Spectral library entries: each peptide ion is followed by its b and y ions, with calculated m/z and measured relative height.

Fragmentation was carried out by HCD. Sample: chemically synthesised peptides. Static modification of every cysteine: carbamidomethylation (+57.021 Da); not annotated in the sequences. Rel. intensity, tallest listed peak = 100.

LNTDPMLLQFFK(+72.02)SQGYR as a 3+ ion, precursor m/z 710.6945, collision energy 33
175.12 | 86 y_1
228.13 | 38 b_2
329.18 | 11 b_3
338.18 | 15 y_2
395.20 | 44 y_3
444.21 | 17 b_4
523.26 | 20 y_4
541.26 | 9 b_5
610.29 | 100 y_5
672.30 | 23 b_6
785.39 | 30 b_7
810.41 | 68 y_6
957.48 | 64 y_7
1026.53 | 10 b_9
1104.55 | 66 y_8
1232.61 | 28 y_9

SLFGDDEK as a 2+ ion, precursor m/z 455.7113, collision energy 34
147.11 | 25 y_1
201.12 | 40 b_2
276.16 | 34 y_2
355.65 | 3 y_6++
391.18 | 20 y_3
412.20 | 2 y_7++
506.21 | 11 y_4
563.23 | 54 y_5
710.30 | 100 y_6
823.38 | 2 y_7

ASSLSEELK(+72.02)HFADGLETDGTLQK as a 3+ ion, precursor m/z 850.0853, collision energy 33
147.11 | 65 y_1
159.08 | 42 b_2
246.11 | 37 b_3
275.17 | 75 y_2
388.26 | 33 y_3
446.22 | 11 b_5
489.30 | 18 y_4
546.32 | 97 y_5
575.27 | 10 b_6
661.35 | 39 y_6
762.40 | 88 y_7
766.37 | 58 y_14++
817.39 | 19 b_8
866.43 | 28 y_15++
891.44 | 100 y_8
922.97 | 19 y_16++
944.45 | 19 b_17++
1004.53 | 12 y_9
1052.02 | 21 y_18++
1061.55 | 76 y_10
1095.53 | 91 y_19++
1152.07 | 16 y_20++
1176.57 | 63 y_11
1195.59 | 17 y_21++
1247.61 | 64 y_12
1394.68 | 53 y_13
1531.74 | 42 y_14

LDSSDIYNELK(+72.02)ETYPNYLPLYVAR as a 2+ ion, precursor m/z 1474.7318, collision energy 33
175.12 | 12 y_1
229.12 | 5 b_2
246.16 | 9 y_2
316.15 | 6 b_3
345.22 | 8 y_3
403.18 | 4 b_4
508.29 | 8 y_4
518.21 | 17 b_5
621.37 | 3 y_5
631.29 | 6 b_6
718.42 | 66 y_6
794.36 | 6 b_7
831.51 | 16 y_7
908.40 | 1 b_8
994.57 | 6 y_8
1037.44 | 9 b_9
1108.61 | 5 y_9
1150.53 | 3 b_10
1205.67 | 100 y_10
1350.64 | 1 b_11
1368.73 | 29 y_11
1469.78 | 26 y_12
1598.82 | 26 y_13
1798.94 | 15 y_14
1912.02 | 6 y_15

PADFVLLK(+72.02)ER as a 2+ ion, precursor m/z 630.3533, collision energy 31
169.10 | 65 b_2
175.12 | 53 y_1
284.12 | 91 b_3
304.16 | 15 y_2
431.19 | 67 b_4
504.28 | 32 y_3
530.26 | 19 b_5
617.36 | 59 y_4
643.34 | 12 b_6
730.45 | 100 y_5
829.51 | 69 y_6
976.58 | 34 y_7
1085.59 | 1 b_9
1091.61 | 68 y_8
1162.65 | 40 y_9

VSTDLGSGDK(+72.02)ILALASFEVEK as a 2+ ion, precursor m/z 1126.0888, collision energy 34
147.11 | 33 y_1
187.11 | 41 b_2
276.16 | 32 y_2
288.16 | 7 b_3
375.22 | 43 y_3
403.18 | 45 b_4
504.27 | 29 y_4
573.29 | 12 b_6
651.33 | 33 y_5
717.34 | 6 b_8
738.37 | 83 y_6
757.41 | 7 b_15++
796.43 | 8 y_14++
809.40 | 86 y_7
832.37 | 7 b_9
874.46 | 15 b_17++
922.49 | 74 y_8
993.53 | 74 y_9
1106.61 | 100 y_10
1219.69 | 29 y_11
1419.81 | 19 y_12
1591.86 | 21 y_14
1735.91 | 52 y_16

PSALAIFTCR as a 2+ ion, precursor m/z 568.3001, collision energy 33
175.12 | 73 y_1
185.09 | 26 b_2
256.13 | 69 b_3
369.21 | 12 b_4
583.27 | 41 y_4
696.35 | 53 y_5
767.39 | 100 y_6
880.47 | 47 y_7
951.51 | 34 y_8
1038.54 | 67 y_9

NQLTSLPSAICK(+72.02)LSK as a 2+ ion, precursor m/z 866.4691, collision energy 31
147.11 | 9 y_1
234.14 | 6 y_2
243.11 | 100 b_2
347.23 | 3 y_3
356.19 | 44 b_3
457.24 | 10 b_4
544.27 | 5 b_5
547.34 | 6 y_4
657.36 | 4 b_6
978.53 | 1 y_8
1275.70 | 1 y_11
1376.75 | 1 y_12

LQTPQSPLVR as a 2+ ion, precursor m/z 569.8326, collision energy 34
175.12 | 19 y_1
242.15 | 43 b_2
274.19 | 3 y_2
343.20 | 13 b_3
387.27 | 1 y_3
398.74 | 24 y_7++
440.25 | 10 b_4
449.26 | 5 y_8++
484.32 | 13 y_4
571.36 | 20 y_5
699.41 | 12 y_6
796.47 | 100 y_7
897.52 | 60 y_8
1025.57 | 1 y_9

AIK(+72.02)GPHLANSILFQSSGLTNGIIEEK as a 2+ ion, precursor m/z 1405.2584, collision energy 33
147.11 | 16 y_1
276.16 | 50 y_2
385.24 | 17 b_3
405.20 | 52 y_3
518.28 | 100 y_4
676.38 | 94 b_6
688.39 | 58 y_6
789.46 | 61 b_7
802.43 | 35 y_7
860.50 | 55 b_8
903.48 | 53 y_8
974.54 | 68 b_9
1016.56 | 19 y_9
1061.57 | 29 b_20++
1061.57 | 29 b_10
1073.58 | 17 y_10
1174.66 | 54 b_11
1247.65 | 24 y_12
1287.74 | 68 b_12
1434.81 | 51 b_13
1522.77 | 23 y_14
1562.87 | 38 b_14
1635.86 | 16 y_15

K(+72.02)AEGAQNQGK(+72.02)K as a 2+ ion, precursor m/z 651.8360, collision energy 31
147.11 | 26 y_1
272.16 | 100 b_2
347.23 | 2 y_2
401.20 | 18 b_3
404.25 | 20 y_3
423.23 | 1 y_7++
458.22 | 8 b_4
529.26 | 1 b_5
532.31 | 2 y_4
646.35 | 6 y_5
771.36 | 1 b_7
845.45 | 5 y_7
899.42 | 1 b_8
902.47 | 26 y_8
956.44 | 1 b_9
1102.55 | 7 y_10

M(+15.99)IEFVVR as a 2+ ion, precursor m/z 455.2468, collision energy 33
175.12 | 39 y_1
261.13 | 11 b_2
274.19 | 19 y_2
373.26 | 20 y_3
390.17 | 8 b_3
520.32 | 55 y_4
649.37 | 100 y_5
762.45 | 19 y_6